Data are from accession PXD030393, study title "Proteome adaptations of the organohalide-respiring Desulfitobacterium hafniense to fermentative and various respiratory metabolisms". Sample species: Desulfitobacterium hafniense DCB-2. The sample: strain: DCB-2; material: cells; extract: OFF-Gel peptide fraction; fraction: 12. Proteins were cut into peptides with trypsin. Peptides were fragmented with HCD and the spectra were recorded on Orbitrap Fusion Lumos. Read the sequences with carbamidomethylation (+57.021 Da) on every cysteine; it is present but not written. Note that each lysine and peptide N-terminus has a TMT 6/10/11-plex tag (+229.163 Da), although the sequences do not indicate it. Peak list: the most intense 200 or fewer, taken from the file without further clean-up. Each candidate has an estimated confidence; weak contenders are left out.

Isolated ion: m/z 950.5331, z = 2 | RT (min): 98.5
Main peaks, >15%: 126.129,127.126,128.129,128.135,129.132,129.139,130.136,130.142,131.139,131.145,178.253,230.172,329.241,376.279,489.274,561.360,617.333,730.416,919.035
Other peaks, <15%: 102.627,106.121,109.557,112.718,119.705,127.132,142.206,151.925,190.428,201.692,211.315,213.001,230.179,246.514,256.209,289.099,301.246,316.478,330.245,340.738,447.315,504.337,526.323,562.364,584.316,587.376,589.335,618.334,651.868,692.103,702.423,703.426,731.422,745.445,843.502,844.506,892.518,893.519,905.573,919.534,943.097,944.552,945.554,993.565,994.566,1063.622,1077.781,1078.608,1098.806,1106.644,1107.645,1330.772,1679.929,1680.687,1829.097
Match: VCQIITFGTM(ox)GAK (0.99)
Modifications: oxidation on M10
Chemical formula: C78[13C]8H144N18[15N]2O23S2
Precursor error: +8.0 ppm
Intensity explained: 63%
Backbone bonds with an ion: 9 of 12
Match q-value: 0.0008
From protein: DNA polymerase III subunit alpha (Dhaf_2410, B8FTK4)
Protein positions: 422-434
Species: Desulfitobacterium hafniense
Neutral mass: 1899.052 Da
Stretches of unproven order: F7-M10
Marked peaks: 376.279 = y1; 447.315 = y2; 504.337 = y3; 329.241 = b1; 489.274 = b2; 617.333 = b3; 730.416 = b4; 843.502 = b5; 944.552 = b6; 587.376 = y4-CH4SO; 745.445 = y6-CH4SO; 892.518 = y7-CH4SO; 993.565 = y8-CH4SO; 1106.644 = y9-CH4SO; 301.246 = a1; 589.335 = a3; 702.423 = a4; 230.172 = whole tag; 126.129 = reporter; 127.126 = reporter; 127.132 = reporter; 128.129 = reporter; 128.135 = reporter; 129.132 = reporter; 129.139 = reporter; 130.136 = reporter; 130.142 = reporter; 131.139 = reporter; 131.145 = reporter; 330.245 = b1 iso1; 618.334 = b3 iso1; 703.426 = a4 iso1; 731.422 = b4 iso1; 844.506 = b5 iso1; 893.519 = y7-CH4SO iso1; 945.554 = b6 iso1